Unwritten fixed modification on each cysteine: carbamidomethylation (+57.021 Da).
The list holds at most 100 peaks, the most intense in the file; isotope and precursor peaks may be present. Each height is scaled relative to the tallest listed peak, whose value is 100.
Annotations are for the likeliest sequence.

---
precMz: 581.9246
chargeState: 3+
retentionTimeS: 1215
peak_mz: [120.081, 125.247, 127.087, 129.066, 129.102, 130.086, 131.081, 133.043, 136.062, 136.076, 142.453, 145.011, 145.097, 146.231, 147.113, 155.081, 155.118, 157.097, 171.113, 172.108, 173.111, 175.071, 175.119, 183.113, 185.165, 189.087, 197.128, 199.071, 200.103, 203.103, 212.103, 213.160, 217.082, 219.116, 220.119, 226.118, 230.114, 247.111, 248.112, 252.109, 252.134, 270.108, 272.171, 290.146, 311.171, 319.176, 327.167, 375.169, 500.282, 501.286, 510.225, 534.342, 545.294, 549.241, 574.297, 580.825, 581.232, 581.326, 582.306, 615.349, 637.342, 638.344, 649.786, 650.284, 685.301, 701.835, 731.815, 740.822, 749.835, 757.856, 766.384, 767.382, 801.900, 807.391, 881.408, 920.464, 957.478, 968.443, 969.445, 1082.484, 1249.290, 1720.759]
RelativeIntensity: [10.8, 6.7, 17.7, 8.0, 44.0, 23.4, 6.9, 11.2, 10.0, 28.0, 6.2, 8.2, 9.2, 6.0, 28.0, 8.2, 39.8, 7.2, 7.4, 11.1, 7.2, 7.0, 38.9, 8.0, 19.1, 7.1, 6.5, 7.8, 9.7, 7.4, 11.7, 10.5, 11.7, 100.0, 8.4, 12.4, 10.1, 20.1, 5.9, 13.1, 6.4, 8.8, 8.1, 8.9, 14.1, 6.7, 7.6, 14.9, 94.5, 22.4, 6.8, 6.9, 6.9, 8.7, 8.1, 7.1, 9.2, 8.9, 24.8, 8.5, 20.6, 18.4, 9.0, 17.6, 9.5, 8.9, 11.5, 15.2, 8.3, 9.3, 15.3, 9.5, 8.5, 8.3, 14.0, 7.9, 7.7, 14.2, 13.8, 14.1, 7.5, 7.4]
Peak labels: [(175.12, "y1"), (183.11, "b2-CH4SO"), (219.12, "a2"), (220.12, "a2 isotope"), (247.11, "b2"), (248.11, "b2 isotope"), (290.15, "y2"), (311.17, "b3-CH4SO"), (319.18, "y5++"), (375.17, "b3"), (500.28, "y4"), (501.29, "y4 isotope"), (637.34, "y5"), (649.79, "y11++"), (685.30, "y12++"), (740.82, "y13-NH3++"), (766.38, "y6"), (767.38, "y6 isotope"), (881.41, "y7"), (968.44, "y8"), (969.45, "y8 isotope"), (1082.48, "y9")]
Putative peptide: M[Oxidation]VQASENSDEHPLDR (high)
Modifications: oxidation on M1; Molecular formula: C69H110N22O29S; Mass error: -0.6 ppm; Intensity explained: 41%; Bonds covered: 11 of 14; From protein: Poly [ADP-ribose] polymerase (PARP2, A0A671WGA3); Precursor neutral mass: 1742.752 Da; Order taken from the database: M1-V2, S5-E6, P12-L13

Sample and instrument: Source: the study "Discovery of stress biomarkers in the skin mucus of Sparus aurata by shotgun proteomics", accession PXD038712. Derived from Sparus aurata. Recorded for this sample: material: skin mucus; treatment: hypoxia. Enzyme used for proteolysis: trypsin. Recorded on Q Exactive.